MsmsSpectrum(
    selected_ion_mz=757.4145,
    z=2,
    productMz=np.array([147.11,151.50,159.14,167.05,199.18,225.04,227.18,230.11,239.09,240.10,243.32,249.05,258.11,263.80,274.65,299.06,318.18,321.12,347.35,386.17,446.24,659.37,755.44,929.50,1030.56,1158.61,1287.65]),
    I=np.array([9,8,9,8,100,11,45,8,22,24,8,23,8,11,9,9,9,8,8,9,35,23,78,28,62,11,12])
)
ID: IIEQTSSPLVQGNK - 99%
Molecular formula: C65H112N18O23 | Precursor error: -0.2 ppm | Share of listed intensity explained: 72% | Cleavages seen: 8 of 13 | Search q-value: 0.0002 | Source protein: FErroChelatase-Like (fecl-1, G5EBW5) | Residues whose order the peaks leave open: P8-V10, G12-N13
Identified fragments: 147.11 = y1 | 199.18 = a2 | 227.18 = b2 | 230.11 = int(QT) | 240.10 = int(EQ-18) | 258.11 = int(EQ) | 318.18 = y3 | 446.24 = y4 | 755.44 = y7 | 929.50 = y9 | 1030.56 = y10 | 1158.61 = y11 | 1287.65 = y12

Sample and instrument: The sample is from Caenorhabditis elegans. The sample: material: whole worm lysate, RNA bait pulldown; time: gravid adult; medium: NGM plates with E. coli HB101. Digestion: trypsin. Spectra were acquired on Q Exactive. Fragment peaks have been charge-reduced to 1+ wherever their charge could be determined.